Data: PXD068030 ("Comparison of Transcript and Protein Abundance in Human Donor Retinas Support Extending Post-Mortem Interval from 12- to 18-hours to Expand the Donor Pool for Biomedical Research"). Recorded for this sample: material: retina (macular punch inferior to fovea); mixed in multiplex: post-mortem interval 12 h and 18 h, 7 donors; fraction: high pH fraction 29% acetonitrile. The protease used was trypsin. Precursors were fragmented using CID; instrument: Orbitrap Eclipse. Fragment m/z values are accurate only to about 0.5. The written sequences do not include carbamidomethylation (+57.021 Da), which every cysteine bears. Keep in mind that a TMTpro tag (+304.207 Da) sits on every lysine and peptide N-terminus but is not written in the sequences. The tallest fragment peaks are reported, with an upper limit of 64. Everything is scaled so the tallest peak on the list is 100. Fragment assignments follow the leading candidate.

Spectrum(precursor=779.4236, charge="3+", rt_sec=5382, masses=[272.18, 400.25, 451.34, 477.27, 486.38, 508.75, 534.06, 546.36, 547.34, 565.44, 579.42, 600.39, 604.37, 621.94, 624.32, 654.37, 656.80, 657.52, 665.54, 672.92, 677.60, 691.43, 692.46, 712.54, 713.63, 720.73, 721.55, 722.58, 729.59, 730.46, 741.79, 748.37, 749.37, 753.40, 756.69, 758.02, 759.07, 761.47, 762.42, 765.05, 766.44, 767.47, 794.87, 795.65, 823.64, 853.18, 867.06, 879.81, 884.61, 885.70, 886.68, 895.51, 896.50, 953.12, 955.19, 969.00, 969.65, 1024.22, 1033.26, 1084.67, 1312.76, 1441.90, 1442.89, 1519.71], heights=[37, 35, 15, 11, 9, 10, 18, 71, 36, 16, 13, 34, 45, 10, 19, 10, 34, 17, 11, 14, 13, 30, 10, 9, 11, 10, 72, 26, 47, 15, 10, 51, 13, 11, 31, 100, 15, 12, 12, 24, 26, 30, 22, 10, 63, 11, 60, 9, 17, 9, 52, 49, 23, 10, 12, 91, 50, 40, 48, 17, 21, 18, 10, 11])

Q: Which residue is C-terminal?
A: Arginine [R].

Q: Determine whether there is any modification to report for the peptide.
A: No reportable modification.

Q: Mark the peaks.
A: 272.18 y2 +PR; 400.25 y3 +Q; 547.34 y4 +F; 604.37 y5 +G; 691.43 y6 +S; 748.37 y7 +G; 895.51 y8 +F; 546.36 b2 +QI; 884.61 b5 +PLQ; 486.38 b6++ +S; 1084.67 b7 +L; 600.39 b8++ +D; 1312.76 b9 +L; 656.80 b9++; 1441.90 b10 +E; 721.55 b10++; 794.87 b11++ +F; 823.64 b12++ +G; 867.06 b13++ +S; 969.00 b15++ +GF; 1033.26 b16++ +Q; 712.54 b10-H2O++; 886.68 b14-H2O++; 1024.22 b16-H2O++; 692.46 y6 isotope; 749.37 y7 isotope; 885.70 b5 isotope; 896.50 y8 isotope; 1442.89 b10 isotope

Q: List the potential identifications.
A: QIPLQSLDLEFGSGFQPR [firm, 99%]

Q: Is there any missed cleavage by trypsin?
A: There are none.

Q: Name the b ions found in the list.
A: b2, b5, b6, b7, b8, b9, b10, b11, b12, b13, b15 and b16.

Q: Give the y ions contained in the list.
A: y2, y3, y4, y5, y6, y7 and y8.

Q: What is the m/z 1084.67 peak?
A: m/z 1084.67 is labelled b7, which refers to the first 7 residues (QIPLQSL), charge 1+.